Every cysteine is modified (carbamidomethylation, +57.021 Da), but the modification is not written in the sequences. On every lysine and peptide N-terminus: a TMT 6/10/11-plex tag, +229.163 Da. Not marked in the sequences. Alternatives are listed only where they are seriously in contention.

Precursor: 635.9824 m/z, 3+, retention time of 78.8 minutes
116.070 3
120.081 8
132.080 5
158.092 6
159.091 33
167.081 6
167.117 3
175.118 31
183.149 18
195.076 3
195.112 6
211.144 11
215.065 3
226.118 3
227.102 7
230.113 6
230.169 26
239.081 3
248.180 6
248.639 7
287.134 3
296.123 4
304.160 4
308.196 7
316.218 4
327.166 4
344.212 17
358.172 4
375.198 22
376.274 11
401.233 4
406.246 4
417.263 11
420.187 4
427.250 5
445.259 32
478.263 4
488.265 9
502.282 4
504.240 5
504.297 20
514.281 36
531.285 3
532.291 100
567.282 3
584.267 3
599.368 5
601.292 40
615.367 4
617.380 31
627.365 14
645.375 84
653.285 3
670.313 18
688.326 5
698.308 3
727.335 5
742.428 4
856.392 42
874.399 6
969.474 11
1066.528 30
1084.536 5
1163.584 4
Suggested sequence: NTSLPPLWS[+79.9663]PEAER, probability 0.99
Mods: phosphorylation on S9 | Matched intensity: 83% | Backbone bonds with an ion: 10 of 13 | Protein match: Nuclear pore complex protein Nup153 (NUP153, P49790) | Protein positions: 201-214 | Protein's organism: Homo sapiens | Residues whose order the peaks leave open: P6-S9
Peak annotations: 158.092 y1-17 | 159.091 immonium W | 167.117 PP-28 internal | 175.118 y1 | 183.149 LP-28 internal | 195.112 PP internal | 211.144 LP internal | 227.102 PE internal | 230.169 tag ion | 287.134 y2-17 | 304.160 y2 | 308.196 LPP internal | 316.218 a1 | 344.212 b1 | 358.172 y3-17 | 375.198 y3 | 417.263 a2 | 427.250 b2-18 | 445.259 b2 | 504.240 y4 | 504.297 a3 | 514.281 b3-18 | 532.291 b3 | 584.267 y5-17 | 601.292 y5 | 617.380 a4 | 627.365 b4-18 | 645.375 b4 | 670.313 y6-98 | 742.428 b5 | 856.392 y7-98 | 969.474 y8-98 | 1066.528 y9-98 | 1163.584 y10-98

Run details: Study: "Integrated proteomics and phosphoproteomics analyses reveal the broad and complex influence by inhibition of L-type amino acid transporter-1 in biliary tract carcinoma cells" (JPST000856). The sample originates from Homo sapiens. Sample conditions: strain: KKU-213; material: biliary tract cancer cells; extract: IMAC phosphopeptide enrichment. The peptides result from digestion with trypsin. Instrument | Q Exactive.